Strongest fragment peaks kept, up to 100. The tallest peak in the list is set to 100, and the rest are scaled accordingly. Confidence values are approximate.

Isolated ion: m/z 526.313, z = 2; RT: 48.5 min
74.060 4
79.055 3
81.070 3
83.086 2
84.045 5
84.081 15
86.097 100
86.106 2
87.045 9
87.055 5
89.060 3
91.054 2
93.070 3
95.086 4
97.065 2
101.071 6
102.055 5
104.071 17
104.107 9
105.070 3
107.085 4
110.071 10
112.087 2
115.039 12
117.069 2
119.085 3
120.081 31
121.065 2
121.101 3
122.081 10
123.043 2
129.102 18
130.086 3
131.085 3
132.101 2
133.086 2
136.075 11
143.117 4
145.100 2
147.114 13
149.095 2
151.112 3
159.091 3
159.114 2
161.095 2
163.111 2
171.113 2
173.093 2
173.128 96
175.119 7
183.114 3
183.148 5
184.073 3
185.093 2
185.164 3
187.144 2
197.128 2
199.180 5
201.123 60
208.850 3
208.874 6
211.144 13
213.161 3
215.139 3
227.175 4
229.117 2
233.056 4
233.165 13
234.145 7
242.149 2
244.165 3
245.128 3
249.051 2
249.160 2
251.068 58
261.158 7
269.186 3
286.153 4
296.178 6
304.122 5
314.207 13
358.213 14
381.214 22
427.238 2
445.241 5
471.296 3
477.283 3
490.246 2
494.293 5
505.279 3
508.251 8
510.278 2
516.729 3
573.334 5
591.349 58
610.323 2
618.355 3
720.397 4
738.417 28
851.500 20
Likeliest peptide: SLLFPLFSK, 99%
Chemical formula: C53H82N10O12
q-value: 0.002
Protein match: Choloylglycine hydrolase/NAAA C-terminal domain-containing protein (PMEA_00025238, A0AAU9XLW7)
Location: 105-113
Specificity: one end was not made by the enzyme
Order not shown by the fragments: S1-L2
Marked peaks:
| m/z | ion |
|---|---|
| 84.08 | K-NH3 immonium |
| 86.10 | L/I immonium |
| 120.08 | F immonium |
| 129.10 | y1-H2O |
| 130.09 | y1-NH3 |
| 147.11 | y1 |
| 173.13 | a2 |
| 183.11 | b2-H2O |
| 183.15 | PL-CO internal |
| 199.18 | LL-CO internal |
| 201.12 | b2 |
| 211.14 | PL internal |
| 227.18 | LL internal |
| 233.17 | LF-CO internal |
| 234.15 | y2 |
| 245.13 | FP internal |
| 261.16 | LF internal |
| 296.18 | y5(2+) |
| 314.21 | b3 |
| 358.21 | LFP internal |
| 381.21 | y3 |
| 445.24 | PLFS internal |
| 471.30 | LLFP internal |
| 494.29 | y4 |
| 505.28 | FPLF internal |
| 573.33 | y5-H2O |
| 591.35 | y5 |
| 738.42 | y6 |
| 851.50 | y7 |

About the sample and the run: The analysed material came from Pocillopora acuta. The sample: material: whole larvae (pool of 10); time: stage 4 settler. Digestion was done with trypsin. Acquired on Q Exactive HF with HCD.